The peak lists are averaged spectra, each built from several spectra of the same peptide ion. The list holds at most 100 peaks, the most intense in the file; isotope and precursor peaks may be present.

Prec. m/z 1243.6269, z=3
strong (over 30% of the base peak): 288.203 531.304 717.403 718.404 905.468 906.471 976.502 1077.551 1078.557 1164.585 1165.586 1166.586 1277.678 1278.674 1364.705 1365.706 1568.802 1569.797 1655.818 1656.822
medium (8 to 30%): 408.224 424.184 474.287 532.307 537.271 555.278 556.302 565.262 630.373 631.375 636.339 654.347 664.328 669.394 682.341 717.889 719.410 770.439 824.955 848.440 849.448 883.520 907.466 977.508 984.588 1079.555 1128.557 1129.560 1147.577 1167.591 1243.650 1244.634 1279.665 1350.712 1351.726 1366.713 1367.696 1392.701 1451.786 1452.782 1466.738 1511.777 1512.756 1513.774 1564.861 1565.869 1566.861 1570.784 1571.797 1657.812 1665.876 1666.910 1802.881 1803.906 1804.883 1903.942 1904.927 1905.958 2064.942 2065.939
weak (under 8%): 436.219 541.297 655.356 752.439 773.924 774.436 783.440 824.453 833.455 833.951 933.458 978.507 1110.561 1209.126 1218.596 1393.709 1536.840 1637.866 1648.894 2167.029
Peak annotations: 288.203 (y2 +IR); 474.287 (y3 +W); 531.304 (y4 +G); 630.373 (y5 +V); 717.403 (y6 +S); 848.440 (y7 +M); 905.468 (y8 +G); 976.502 (y9 +A); 1077.551 (y10 +T); 1164.585 (y11 +S); 1277.678 (y12 +L); 1364.705 (y13 +S); 1511.777 (y14 +F); 1568.802 (y15 +G); 1655.818 (y16 +S); 1802.881 (y17 +F); 1903.942 (y18 +T); 682.341 (b7); 1350.712 (b13); 1451.786 (b14 +T); 1564.861 (b15 +L); 1665.876 (b16 +T); 833.455 (b16++); 1147.577 (y11-NH3); 565.262 (b6-H2O); 664.328 (b7-H2O); 717.889 (b14-NH3++); 773.924 (b15-H2O++); 774.436 (b15-NH3++); 1648.894 (b16-NH3); 824.453 (b16-H2O++); 824.955 (b16-NH3++); 654.347 (a7); 541.297 (internal PTQTL); 532.307 (y4 iso1); 631.375 (y5 iso1); 655.356 (a7 iso1); 718.404 (y6 iso1); 719.410 (y6 iso2); 833.951 (b16++ iso1); 849.448 (y7 iso1); 906.471 (y8 iso1); 907.466 (y8 iso2); 977.508 (y9 iso1); 978.507 (y9 iso2); 1078.557 (y10 iso1); 1079.555 (y10 iso2); 1165.586 (y11 iso1); 1166.586 (y11 iso2); 1167.591 (y11 iso3); 1278.674 (y12 iso1); 1279.665 (y12 iso2); 1351.726 (b13 iso1); 1365.706 (y13 iso1); 1366.713 (y13 iso2); 1367.696 (y13 iso3); 1452.782 (b14 iso1); 1512.756 (y14 iso1); 1513.774 (y14 iso2); 1565.869 (b15 iso1); 1566.861 (b15 iso2); 1569.797 (y15 iso1); 1570.784 (y15 iso2); 1571.797 (y15 iso3); 1656.822 (y16 iso1); 1657.812 (y16 iso2); 1803.906 (y17 iso1); 1804.883 (y17 iso2); 1904.927 (y18 iso1); 1905.958 (y18 iso2)
Sequence: E[+27.9949]SGPALVKPTQTLTLTC[+57.0215]TFSGFSLSTAGMSVGWIR (near certain, 99%)
PTMs: formylation on E1 and carbamidomethylation on C17; Molecular formula: C165H262N42O52S2; Explained intensity: 87%; Order not shown by the fragments: E1-V7, K8-L13, I34-R35

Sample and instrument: Spectra were acquired by HCD fragmentation.